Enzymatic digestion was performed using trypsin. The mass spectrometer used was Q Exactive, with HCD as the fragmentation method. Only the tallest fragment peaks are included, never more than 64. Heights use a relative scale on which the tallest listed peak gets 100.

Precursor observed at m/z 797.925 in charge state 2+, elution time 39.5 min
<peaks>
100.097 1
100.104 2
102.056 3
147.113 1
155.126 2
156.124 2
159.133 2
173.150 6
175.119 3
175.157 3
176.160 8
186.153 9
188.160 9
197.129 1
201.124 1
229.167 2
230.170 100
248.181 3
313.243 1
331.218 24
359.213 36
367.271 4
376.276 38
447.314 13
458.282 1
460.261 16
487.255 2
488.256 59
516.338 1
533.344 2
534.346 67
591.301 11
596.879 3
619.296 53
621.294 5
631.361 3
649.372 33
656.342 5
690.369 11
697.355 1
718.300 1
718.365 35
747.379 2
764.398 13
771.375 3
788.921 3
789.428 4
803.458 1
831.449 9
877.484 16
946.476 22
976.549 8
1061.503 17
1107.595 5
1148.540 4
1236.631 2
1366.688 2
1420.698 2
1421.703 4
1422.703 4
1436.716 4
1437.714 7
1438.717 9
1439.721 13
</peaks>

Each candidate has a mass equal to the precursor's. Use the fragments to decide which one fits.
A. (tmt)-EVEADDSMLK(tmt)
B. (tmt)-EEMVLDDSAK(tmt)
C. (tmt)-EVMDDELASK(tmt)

B ((tmt)-EEMVLDDSAK(tmt)).

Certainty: confident
What each peak is:
mz,ion
102.056,imm(E)
230.170,tag ion
331.218,a_1
359.213,b_1
376.276,y_1
447.314,y_2
460.261,a_2
488.256,b_2
516.338,y_3-H2O
534.346,y_3
591.301,a_3
619.296,b_3
631.361,y_4-H2O
649.372,y_4
690.369,a_4
718.365,b_4
747.379,y_5-NH3
764.398,y_5
788.921,precursor-H2O++
789.428,precursor-H2O++ iso1
803.458,a_5
831.449,b_5
877.484,y_6
946.476,b_6
976.549,y_7
1061.503,b_7
1107.595,y_8
1148.540,b_8
1236.631,y_9